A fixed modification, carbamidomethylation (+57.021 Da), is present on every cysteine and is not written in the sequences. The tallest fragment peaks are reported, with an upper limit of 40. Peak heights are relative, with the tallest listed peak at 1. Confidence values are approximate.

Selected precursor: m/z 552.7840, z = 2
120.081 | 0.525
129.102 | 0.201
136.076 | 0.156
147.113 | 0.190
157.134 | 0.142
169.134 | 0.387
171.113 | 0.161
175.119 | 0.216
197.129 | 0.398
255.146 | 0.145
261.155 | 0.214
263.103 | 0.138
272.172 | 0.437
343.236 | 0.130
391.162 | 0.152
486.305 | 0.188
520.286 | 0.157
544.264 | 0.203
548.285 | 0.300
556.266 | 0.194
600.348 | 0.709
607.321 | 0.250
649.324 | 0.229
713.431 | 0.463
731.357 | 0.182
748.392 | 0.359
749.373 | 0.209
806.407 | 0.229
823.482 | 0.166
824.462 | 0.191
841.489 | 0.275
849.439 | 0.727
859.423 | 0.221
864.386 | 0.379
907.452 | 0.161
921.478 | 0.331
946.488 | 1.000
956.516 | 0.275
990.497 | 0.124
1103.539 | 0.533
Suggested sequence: SAPTVEEIMK
P(correct): 99%
Formula: C47H81N11O17S
Calculated monoisotopic mass: 1103.5533 Da
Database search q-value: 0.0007
Source protein: 3-hydroxyisobutyryl-CoA hydrolase, mitochondrial (g.31990, A0A1B6H0K1)
Observed mass: 1103.553 Da
Order taken from the database: S1-A2, E7-M9
Fragment matches: y1-H2O (129.10) | y1 (147.11) | y4 (520.29) | int PTVEE (556.27) | y5 (649.32) | y6 (748.39) | y7 (849.44) | y8 (946.49)

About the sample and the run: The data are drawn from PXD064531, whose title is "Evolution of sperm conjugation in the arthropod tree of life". Protease: trypsin. These spectra were measured on Orbitrap Fusion Lumos.